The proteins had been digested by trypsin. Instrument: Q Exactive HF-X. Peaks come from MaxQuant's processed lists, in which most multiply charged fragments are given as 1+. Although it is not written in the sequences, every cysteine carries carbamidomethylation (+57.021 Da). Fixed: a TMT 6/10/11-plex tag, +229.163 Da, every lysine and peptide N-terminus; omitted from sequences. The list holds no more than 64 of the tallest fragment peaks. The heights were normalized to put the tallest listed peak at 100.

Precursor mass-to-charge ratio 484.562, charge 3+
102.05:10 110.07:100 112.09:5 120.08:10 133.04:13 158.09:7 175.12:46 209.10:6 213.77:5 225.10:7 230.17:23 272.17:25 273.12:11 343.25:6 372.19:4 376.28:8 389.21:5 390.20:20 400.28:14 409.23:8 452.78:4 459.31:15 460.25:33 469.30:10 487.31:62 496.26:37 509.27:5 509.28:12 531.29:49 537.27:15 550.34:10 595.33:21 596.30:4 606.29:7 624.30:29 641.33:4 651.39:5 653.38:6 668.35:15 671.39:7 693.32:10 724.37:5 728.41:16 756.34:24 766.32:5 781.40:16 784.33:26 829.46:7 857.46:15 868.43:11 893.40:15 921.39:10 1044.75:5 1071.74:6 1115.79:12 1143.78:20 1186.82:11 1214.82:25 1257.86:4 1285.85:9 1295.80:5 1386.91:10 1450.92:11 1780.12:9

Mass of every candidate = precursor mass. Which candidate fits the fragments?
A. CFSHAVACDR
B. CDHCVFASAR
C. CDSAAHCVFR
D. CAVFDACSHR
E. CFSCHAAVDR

Answer: E
b and y ions matched: 4 for A, 2 for B, 2 for C, 2 for D and 10 for E.

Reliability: confident, 99%
Peak assignments:
175.12 → y1 +R
389.21 → y3 +VD
460.25 → y4 +A
531.29 → y5 +A
668.35 → y6 +H
390.20 → b1 +C
537.27 → b2 +F
624.30 → b3 +S
784.33 → b4 +C
921.39 → b5 +H
158.09 → y1-NH3
273.12 → y2-NH3
372.19 → y3-NH3
606.29 → b3-H2O
766.32 → b4-H2O
509.27 → a2
596.30 → a3
756.34 → a4
893.40 → a5
209.10 → HA internal
110.07 → imm H
112.09 → imm R-NH3
120.08 → imm F
133.04 → imm C(cam)
230.17 → whole tag